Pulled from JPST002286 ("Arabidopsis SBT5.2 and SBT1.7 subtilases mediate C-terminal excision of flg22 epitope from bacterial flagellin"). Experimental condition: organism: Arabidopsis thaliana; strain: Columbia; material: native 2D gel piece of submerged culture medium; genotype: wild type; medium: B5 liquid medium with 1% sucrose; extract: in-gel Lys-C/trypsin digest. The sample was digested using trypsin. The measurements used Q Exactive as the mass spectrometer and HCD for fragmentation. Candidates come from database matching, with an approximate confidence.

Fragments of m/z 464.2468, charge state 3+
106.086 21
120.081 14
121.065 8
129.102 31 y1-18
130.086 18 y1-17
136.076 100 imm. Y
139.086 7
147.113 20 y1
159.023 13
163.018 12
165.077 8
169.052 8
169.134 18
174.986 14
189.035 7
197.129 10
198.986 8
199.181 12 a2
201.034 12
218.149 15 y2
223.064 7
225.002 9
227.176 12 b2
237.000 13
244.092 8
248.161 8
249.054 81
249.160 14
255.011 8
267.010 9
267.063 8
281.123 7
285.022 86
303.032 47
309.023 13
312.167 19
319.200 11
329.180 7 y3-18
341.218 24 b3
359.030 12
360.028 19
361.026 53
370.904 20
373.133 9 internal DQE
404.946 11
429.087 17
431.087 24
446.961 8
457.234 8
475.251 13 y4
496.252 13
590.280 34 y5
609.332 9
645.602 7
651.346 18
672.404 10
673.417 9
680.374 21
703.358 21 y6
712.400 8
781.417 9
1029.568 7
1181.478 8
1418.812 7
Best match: ILNPSYLDQEAK
ID confidence: 99%
Mods: none | Elemental formula: C62H99N15O21 | Intensity explained: 28% | Backbone bonds with an ion: 7 of 11 | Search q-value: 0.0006 | Residues whose order the peaks leave open: P4-Y6, Q9-E10